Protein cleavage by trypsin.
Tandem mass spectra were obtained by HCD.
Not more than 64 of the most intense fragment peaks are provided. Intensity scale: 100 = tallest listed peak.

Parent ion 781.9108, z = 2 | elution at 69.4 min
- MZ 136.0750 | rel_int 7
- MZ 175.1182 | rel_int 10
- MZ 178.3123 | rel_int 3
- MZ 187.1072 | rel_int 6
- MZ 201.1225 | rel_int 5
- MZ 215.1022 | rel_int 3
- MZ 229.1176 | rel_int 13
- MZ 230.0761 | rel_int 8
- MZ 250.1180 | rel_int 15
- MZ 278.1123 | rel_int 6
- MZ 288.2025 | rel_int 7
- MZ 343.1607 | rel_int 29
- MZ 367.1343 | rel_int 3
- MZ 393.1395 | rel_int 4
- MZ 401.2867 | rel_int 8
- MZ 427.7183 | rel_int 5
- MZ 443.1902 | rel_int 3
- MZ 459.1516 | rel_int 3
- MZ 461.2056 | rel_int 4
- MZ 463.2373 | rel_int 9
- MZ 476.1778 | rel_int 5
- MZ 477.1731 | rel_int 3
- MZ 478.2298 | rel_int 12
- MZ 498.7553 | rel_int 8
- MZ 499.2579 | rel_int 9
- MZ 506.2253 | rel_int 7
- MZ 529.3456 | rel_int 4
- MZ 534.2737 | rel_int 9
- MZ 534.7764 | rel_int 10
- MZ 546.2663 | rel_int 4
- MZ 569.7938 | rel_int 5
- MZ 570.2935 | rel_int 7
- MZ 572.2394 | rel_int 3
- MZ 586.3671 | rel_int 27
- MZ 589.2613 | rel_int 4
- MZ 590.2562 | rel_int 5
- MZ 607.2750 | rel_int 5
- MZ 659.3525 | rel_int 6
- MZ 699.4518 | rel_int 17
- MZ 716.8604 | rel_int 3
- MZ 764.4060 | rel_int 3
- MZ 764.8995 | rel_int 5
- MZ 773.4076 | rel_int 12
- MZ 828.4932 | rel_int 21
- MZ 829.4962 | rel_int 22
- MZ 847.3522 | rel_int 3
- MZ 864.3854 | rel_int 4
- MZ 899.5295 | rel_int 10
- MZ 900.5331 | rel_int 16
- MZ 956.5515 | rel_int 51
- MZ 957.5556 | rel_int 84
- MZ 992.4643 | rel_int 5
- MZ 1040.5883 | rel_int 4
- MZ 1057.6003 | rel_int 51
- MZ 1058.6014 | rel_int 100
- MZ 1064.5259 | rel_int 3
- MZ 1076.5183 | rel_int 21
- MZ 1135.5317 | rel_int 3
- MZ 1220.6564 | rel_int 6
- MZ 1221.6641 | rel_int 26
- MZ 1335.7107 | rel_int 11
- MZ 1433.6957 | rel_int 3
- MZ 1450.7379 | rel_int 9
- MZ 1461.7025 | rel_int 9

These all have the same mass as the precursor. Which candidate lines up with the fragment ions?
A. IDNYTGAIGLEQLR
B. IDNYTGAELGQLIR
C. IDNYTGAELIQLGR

Option B, IDNYTGAELGQLIR.

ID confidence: 0.99
Peak labels:
136.0750 imm Y
175.1182 y1
201.1225 a2
229.1176 b2
230.0761 DN internal
250.1180 NY-CO internal
278.1123 NY internal
288.2025 y2
343.1607 b3
393.1395 DNY internal
401.2867 y3
478.2298 a4
506.2253 b4
529.3456 y4
586.3671 y5
589.2613 b5-H2O
607.2750 b5
699.4518 y6
716.8604 y13-NH3++
828.4932 y7
829.4962 y7 isotope
847.3522 b8-NH3
899.5295 y8
956.5515 y9
1057.6003 y10
1220.6564 y11